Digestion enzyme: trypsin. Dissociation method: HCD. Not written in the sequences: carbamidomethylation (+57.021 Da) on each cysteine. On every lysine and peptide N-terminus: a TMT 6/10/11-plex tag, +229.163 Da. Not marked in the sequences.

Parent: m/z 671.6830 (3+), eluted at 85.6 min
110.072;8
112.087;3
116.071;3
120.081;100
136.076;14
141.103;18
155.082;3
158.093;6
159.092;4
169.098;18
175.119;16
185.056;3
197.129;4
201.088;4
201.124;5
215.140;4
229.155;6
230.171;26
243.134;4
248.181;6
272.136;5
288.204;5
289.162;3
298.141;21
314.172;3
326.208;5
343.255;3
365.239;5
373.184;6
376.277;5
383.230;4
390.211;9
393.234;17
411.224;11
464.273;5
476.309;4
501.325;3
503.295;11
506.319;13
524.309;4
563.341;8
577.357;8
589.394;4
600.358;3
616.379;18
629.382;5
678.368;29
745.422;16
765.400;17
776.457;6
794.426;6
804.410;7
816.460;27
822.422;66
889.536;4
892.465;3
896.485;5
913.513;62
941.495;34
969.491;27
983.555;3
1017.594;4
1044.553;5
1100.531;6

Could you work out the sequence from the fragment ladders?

Precursor m/z = 671.6830, charge = 3+, neutral mass = 2012.027 Da.

y ladder as read from the C-terminus, with water plus a proton (19.018) as the base:
y1 175.119: +156.101 = R
y2 289.162: +114.043 = N
y3 390.211: +101.049 = T
y4 503.295: +113.084 = L/I
y5 616.379: +113.084 = L/I
y6 745.422: +129.043 = E
y7 816.460: +71.038 = A
y8 913.513: +97.053 = P
y9 1044.553: +131.040 = M
Taking the last y ion from MH+ leaves 968.48 = an unresolved gap

b series, N-terminal end first, starting from the mass of a proton (1.007):
b1 393.234: +392.227 = Y with the terminal +229.16
b2 506.319: +113.085 = L/I
b3 563.341: +57.022 = G
b4 678.368: +115.027 = D
b5 765.400: +87.032 = S
b6 822.422: +57.022 = G
b7 969.491: +147.069 = F
b8 1100.531: +131.040 = M

So the match is YLGDSGFMPAELLTNR, and its mass works out to 2012.024 Da. Caveat: nothing in these steps tells L from I.

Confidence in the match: near certain, 99%
Assignments: immonium R-NH3 112.087, immonium F 120.081, immonium Y 136.076, int PA-CO 141.103, y1-NH3 158.093, int PA 169.098, y1 175.119, int LT-H2O 197.129, int AE 201.088, int LT 215.140, cleaved tag 230.171, int EL 243.134, y2-NH3 272.136, y2 289.162, int PAE 298.141, int AEL 314.172, a1 365.239, y3-NH3 373.184, y3 390.211, b1 393.234, int PAEL 411.224, y4 503.295, b2 506.319, int PAELL 524.309, b3 563.341, y5 616.379, b4 678.368, y6 745.422, b5 765.400, a6 794.426, b6-H2O 804.410, y7 816.460, b6 822.422, y8-NH3 896.485, y8 913.513, a7 941.495, b7 969.491, y9 1044.553, b8 1100.531